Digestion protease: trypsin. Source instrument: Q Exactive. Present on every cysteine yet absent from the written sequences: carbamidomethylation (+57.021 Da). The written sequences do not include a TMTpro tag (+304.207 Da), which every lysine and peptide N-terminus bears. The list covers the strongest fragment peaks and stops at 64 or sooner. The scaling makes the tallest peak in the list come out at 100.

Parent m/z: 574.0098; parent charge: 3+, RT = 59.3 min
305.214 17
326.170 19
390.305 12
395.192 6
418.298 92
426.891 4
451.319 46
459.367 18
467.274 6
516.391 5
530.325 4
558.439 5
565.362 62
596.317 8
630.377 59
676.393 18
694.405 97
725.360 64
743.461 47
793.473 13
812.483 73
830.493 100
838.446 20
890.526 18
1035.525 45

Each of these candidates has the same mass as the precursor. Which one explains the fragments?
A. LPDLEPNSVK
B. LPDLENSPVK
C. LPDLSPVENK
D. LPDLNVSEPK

Answer: C
b and y ions matched to peaks: 4 for A, 4 for B, 9 for C and 4 for D.

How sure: 0.99
Fragment matches: 305.214: intact tag | 326.170: internal PDL | 390.305: a1 | 418.298: b1 | 451.319: y1 | 565.362: y2 | 630.377: b3 | 676.393: y3-H2O | 694.405: y3 | 743.461: b4 | 793.473: y4 | 812.483: b5-H2O | 830.493: b5 | 890.526: y5